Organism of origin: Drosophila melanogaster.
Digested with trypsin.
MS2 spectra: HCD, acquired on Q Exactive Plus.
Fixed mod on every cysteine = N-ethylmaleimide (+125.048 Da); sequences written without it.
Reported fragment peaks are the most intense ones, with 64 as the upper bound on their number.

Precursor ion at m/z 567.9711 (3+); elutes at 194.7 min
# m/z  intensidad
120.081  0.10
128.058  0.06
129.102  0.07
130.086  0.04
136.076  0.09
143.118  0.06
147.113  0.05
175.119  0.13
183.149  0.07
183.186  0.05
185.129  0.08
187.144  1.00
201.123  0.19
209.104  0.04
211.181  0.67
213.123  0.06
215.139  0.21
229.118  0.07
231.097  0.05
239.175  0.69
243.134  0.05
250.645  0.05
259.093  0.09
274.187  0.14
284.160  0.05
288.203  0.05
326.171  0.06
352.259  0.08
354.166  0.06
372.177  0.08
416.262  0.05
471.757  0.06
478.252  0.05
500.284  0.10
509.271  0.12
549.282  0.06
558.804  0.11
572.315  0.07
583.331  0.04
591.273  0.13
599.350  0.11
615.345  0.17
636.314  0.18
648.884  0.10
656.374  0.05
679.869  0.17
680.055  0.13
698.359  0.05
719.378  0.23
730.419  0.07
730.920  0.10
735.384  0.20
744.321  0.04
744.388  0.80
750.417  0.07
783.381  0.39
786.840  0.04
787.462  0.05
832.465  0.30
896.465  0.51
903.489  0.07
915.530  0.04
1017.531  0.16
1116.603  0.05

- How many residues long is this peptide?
  15 residues.

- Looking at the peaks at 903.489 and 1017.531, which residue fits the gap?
  For a gap of 114.042, the match is asparagine (N), with residue mass 114.043.

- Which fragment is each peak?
  y1 at 175.119, y5 at 591.273, y8 at 903.489, y9 at 1017.531, y9++ at 509.271, y10 at 1116.603, y10++ at 558.804, y11++ at 615.345, y12++ at 679.869, y13++ at 744.388, b2 at 215.139, y13-H2O++ at 735.384, b3-H2O at 326.171, a2 at 187.144, int AL at 185.129, int EE-CO at 231.097, int IE at 243.134, int EE at 259.093, int IEE-H2O at 354.166, int IEE at 372.177

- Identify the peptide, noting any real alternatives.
  TIEELVNALKSEAER
How sure: 99%

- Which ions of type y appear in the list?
  y1, y5, y8, y9, y10, y11, y12 and y13.

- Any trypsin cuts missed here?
  No cut occurred after K10, so the count is 1.

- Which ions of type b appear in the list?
  b2.